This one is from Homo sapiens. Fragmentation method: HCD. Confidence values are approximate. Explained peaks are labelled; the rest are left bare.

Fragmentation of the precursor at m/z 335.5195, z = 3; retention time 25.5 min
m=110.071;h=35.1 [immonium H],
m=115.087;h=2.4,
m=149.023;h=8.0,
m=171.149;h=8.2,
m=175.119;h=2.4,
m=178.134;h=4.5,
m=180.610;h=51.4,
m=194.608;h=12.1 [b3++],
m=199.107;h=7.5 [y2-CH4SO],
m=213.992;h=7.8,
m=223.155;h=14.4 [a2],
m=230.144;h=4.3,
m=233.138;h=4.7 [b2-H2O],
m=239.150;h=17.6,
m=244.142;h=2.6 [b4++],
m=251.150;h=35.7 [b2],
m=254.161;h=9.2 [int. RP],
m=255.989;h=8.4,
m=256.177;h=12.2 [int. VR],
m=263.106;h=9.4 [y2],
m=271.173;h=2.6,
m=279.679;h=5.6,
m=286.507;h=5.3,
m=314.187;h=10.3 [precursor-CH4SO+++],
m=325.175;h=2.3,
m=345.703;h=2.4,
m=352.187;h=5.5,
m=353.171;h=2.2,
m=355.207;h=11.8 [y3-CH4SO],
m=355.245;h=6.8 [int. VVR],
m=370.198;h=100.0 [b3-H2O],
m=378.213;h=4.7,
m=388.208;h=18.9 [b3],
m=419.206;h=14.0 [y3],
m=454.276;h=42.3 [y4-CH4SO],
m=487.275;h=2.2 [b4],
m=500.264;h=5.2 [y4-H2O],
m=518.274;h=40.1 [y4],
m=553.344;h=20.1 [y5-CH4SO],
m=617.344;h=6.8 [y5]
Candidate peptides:
- HLHVVRPM[Oxidation]: very strong, 99%
Modifications: oxidation on M8
Calculated monoisotopic mass: 1003.5386 Da
Share of listed intensity explained: 74%
Residues whose order the peaks leave open: H1-L2, P7-M8